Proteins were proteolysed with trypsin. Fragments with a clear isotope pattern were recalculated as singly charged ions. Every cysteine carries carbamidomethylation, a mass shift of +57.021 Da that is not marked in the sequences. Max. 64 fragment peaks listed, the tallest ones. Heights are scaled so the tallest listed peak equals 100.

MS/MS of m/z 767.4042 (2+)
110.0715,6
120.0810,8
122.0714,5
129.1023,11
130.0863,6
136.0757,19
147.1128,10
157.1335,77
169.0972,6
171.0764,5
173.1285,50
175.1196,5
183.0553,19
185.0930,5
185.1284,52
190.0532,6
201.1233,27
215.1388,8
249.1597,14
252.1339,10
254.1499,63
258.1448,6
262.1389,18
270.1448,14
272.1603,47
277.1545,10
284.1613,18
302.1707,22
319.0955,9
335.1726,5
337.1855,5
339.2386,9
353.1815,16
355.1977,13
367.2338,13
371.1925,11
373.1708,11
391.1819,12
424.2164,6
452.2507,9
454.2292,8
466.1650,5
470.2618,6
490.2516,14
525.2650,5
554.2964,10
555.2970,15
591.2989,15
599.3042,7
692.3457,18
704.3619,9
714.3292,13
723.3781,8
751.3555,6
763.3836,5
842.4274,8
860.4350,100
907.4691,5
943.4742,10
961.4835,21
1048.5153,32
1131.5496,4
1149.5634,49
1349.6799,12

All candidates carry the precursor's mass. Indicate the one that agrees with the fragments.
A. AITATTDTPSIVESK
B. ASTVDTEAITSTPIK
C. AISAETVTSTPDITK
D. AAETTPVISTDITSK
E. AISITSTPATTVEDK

Answer E: AISITSTPATTVEDK. For the b and y ions, the match counts are 3 for A, 1 for B, 6 for C, 2 for D and 14 for E.

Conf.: very strong, 99%
Peak labels: 147.1128 -> y1, 262.1389 -> y2, 391.1819 -> y3, 490.2516 -> y4, 591.2989 -> y5, 692.3457 -> y6, 763.3836 -> y7, 860.4350 -> y8, 961.4835 -> y9, 1048.5153 -> y10, 1149.5634 -> y11, 1349.6799 -> y13, 185.1284 -> b2, 272.1603 -> b3, 129.1023 -> y1-H2O, 130.0863 -> y1-NH3, 373.1708 -> y3-H2O, 842.4274 -> y8-H2O, 943.4742 -> y9-H2O, 1131.5496 -> y11-H2O, 723.3781 -> y14-NH3 2+, 254.1499 -> b3-H2O, 367.2338 -> b4-H2O, 157.1335 -> a2, 169.0972 -> int. PA, 173.1285 -> int. IS-CO, 201.1233 -> int. IS, 215.1388 -> int. IT, 252.1339 -> int. TPA-H2O, 270.1448 -> int. TPA, 284.1613 -> int. SIT-H2O, 302.1707 -> int. SIT, 371.1925 -> int. TPAT, 470.2618 -> int. PATTV, 599.3042 -> int. PATTVE